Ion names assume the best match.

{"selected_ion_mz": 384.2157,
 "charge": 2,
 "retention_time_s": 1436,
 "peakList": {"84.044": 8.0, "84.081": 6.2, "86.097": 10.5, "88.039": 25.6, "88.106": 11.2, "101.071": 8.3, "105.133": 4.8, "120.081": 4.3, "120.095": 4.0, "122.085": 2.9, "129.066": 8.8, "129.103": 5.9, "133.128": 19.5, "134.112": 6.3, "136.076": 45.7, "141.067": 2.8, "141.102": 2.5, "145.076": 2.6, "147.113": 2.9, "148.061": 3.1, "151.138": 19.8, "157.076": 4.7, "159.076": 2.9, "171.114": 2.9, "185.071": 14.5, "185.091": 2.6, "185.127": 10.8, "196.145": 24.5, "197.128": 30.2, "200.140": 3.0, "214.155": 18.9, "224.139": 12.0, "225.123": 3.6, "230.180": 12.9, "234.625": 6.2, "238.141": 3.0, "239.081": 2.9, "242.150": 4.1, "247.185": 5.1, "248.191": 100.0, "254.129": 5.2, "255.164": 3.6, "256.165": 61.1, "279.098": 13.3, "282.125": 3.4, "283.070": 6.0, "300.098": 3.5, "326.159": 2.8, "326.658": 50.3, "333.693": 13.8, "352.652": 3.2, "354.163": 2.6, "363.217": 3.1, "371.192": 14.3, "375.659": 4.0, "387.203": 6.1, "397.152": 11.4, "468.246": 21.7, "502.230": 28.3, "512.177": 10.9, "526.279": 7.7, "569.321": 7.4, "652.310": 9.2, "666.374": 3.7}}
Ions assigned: 151.138 y1 | 569.321 y5 | 666.374 y6 | 333.693 y6^2+ | 133.128 y1-18 | 134.112 y1-17 | 171.114 a2 | 242.150 a3 | 84.044 imm(E-18) | 120.081 imm(F)
Putative peptide: TPAEFAK[Label:2H(4)], 40%
Measured neutral mass: 766.417 Da

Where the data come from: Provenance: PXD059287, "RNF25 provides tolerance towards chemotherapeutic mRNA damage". The biological source of the sample is Homo sapiens. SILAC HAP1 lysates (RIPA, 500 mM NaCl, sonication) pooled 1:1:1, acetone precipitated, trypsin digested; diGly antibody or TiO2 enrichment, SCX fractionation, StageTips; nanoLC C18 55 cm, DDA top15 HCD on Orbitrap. Recorded for this sample: strain: HAP1; material: cells; dose: 5 µM; time: 4 hours; extract: diGly (ubiquitin remnant) peptide enrichment. The proteins underwent trypsin digestion. The instrument was Q Exactive Plus, and the fragmentation method was HCD.